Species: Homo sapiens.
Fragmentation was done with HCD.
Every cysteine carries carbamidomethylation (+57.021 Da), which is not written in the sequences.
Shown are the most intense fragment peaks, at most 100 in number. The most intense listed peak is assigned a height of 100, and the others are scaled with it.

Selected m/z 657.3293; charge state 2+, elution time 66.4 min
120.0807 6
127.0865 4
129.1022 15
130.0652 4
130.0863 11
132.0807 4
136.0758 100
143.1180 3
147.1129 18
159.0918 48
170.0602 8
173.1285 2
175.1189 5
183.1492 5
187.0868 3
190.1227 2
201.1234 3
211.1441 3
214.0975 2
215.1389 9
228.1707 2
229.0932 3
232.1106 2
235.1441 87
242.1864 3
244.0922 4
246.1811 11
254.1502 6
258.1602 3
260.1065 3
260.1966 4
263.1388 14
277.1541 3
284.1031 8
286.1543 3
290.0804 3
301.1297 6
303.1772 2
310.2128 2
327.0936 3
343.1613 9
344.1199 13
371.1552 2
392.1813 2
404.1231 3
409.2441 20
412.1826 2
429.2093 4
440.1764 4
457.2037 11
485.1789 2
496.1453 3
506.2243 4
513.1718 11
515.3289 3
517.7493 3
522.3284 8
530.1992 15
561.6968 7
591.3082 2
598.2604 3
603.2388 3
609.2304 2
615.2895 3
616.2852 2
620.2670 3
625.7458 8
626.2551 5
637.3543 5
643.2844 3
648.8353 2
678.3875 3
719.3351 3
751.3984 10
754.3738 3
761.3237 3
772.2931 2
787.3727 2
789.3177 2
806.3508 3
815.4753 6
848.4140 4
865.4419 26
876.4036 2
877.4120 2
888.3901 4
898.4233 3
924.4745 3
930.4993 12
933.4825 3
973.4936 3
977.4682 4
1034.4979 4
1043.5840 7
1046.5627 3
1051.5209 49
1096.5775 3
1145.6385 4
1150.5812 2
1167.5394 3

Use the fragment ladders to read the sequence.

Taking the precursor at m/z 657.3293 with its charge of 2+, we get a neutral mass of 1312.644 Da.

The y series is read from the C-terminus and starts from water plus a proton (19.018):
y1 147.1129: +128.0951 = K
y2 246.1811: +99.0682 = V
y3 409.2441: +163.0630 = Y
y4 522.3284: +113.0843 = L/I
y5 637.3543: +115.0259 = D
y6 751.3984: +114.0441 = N
y7 865.4419: +114.0435 = N
y8 1051.5209: +186.0790 = W
y9 1150.5812: +99.0603 = V
Gap from the last y ion to MH+: 163.07 = Y

b series, read from the N-terminus, starting from a proton (1.007):
b2 263.1388: +262.1315 = a mass that would fit V + Y
b? 1167.5394: +904.4006 = residues left unassigned
Step from the last b ion to MH+ less water: 128.10 = K

The peptide YVWNNDIYVK is the match, with a theoretical mass of 1312.645 Da. Caveat: nothing in these steps tells L from I.

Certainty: 99%
Annotated peaks:
- y1, 147.1129
- y2, 246.1811
- y3, 409.2441
- y4, 522.3284
- y5, 637.3543
- y6, 751.3984
- y7, 865.4419
- y8, 1051.5209
- y9, 1150.5812
- b2, 263.1388
- b9, 1167.5394
- y1-H2O, 129.1022
- y1-NH3, 130.0863
- y2-H2O, 228.1707
- y7-NH3, 848.4140
- y8-NH3, 1034.4979
- y8-NH3^2, 517.7493
- b7-NH3, 888.3901
- a2, 235.1441
- internal NN, 229.0932
- internal VW-CO, 258.1602
- internal IY, 277.1541
- internal VW, 286.1543
- internal WN, 301.1297
- internal NDI, 343.1613
- internal NND, 344.1199
- internal DIY, 392.1813
- internal NNDI, 457.2037
- internal NDIY, 506.2243
- internal WNND, 530.1992
- Imm-Y, 136.0758
- Imm-W, 159.0918